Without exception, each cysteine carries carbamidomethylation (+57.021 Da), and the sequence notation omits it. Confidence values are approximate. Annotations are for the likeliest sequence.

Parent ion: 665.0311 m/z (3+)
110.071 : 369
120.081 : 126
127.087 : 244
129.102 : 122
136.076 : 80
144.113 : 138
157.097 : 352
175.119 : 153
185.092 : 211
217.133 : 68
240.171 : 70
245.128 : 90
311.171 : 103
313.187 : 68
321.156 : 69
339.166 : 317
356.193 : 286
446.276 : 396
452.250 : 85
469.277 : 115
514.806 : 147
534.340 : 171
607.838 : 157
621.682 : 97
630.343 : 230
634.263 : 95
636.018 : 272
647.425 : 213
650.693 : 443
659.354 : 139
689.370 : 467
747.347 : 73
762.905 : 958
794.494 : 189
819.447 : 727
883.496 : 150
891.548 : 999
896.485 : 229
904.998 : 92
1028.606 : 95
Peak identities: 110.071 imm. H, 120.081 imm. F, 136.076 imm. Y, 175.119 y(1), 217.133 PF-28 internal, 245.128 PF internal, 339.166 b(3)-17, 356.193 b(3), 446.276 y(7)^2+, 452.250 b(4)-17, 469.277 b(4), 514.806 y(8)^2+, 534.340 y(4), 607.838 y(10)^2+, 621.682 y(15)^3+, 647.425 y(5), 659.354 prec-17^3+, 689.370 y(11)^2+, 762.905 y(12)^2+, 794.494 y(6), 819.447 y(13)^2+, 883.496 y(14)^2+, 891.548 y(7), 1028.606 y(8)
Potential peptides: {"(carb)-SPKLFYADHPFIFLVR": 0.98}
PTMs: carbamylation on the N-terminus
Mass error: +4.7 ppm
Share of listed intensity explained: 70%
Backbone bonds with an ion: 12 of 15
From protein: Serpin H1 (SERPINH1, P50454)
Residues: 378-393
Neutral mass: 1992.071 Da

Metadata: Source species: Homo sapiens. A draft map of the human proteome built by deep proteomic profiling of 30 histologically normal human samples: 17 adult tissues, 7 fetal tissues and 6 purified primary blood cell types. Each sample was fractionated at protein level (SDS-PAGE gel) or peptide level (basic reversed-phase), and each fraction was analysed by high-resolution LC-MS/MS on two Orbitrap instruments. The sample: clinical group: histologically normal; time: adult; material: adrenal gland; extract: SDS-PAGE gel protein fractionation; method: gel fractionation, LTQ Orbitrap Velos; fraction: 07. enzyme=trypsin. Precursors were fragmented using HCD.